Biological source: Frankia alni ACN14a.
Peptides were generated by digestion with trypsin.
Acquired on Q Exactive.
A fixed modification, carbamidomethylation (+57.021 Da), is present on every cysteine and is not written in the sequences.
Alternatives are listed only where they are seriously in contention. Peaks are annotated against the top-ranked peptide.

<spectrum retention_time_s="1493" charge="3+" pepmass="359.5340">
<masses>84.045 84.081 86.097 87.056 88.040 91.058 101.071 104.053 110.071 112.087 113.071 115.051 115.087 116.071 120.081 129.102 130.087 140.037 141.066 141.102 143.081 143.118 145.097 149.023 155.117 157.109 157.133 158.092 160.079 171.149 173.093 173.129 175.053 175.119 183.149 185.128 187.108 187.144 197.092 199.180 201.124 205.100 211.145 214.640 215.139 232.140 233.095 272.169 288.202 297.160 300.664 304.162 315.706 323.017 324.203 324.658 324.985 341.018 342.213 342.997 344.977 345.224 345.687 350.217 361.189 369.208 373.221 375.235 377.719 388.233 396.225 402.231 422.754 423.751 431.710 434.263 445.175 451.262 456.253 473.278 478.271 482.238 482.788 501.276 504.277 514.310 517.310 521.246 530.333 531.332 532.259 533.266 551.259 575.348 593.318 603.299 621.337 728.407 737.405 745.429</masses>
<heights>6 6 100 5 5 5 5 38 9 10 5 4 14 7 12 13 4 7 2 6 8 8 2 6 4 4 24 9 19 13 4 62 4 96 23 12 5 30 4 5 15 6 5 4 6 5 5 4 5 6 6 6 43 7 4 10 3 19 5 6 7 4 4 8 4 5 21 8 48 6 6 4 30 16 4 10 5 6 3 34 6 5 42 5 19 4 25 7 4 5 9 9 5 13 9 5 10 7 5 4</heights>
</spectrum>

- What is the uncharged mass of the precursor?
  Taking the proton mass 1.00728 off the m/z and then multiplying by 3 gives 1075.580 Da.

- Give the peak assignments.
    175.119 y1
  531.332 y4
  315.706 y5++
  745.429 y6
  373.221 y6++
  422.754 y7++
  473.278 y8++
  233.095 b2
  157.109 y1-H2O
  158.092 y1-NH3
  514.310 y4-NH3
  728.407 y6-NH3
  205.100 a2
  88.040 Imm-D
  104.053 Imm-M
  112.087 Imm-R-NH3

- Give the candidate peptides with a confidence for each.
  MTVDVTVRR (very high, 99%)

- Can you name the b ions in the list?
  b2.

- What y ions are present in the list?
  y1, y4, y5, y6, y7 and y8.

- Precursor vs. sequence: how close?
  The m/z calculates to 359.5342, so the error is -0.6 ppm.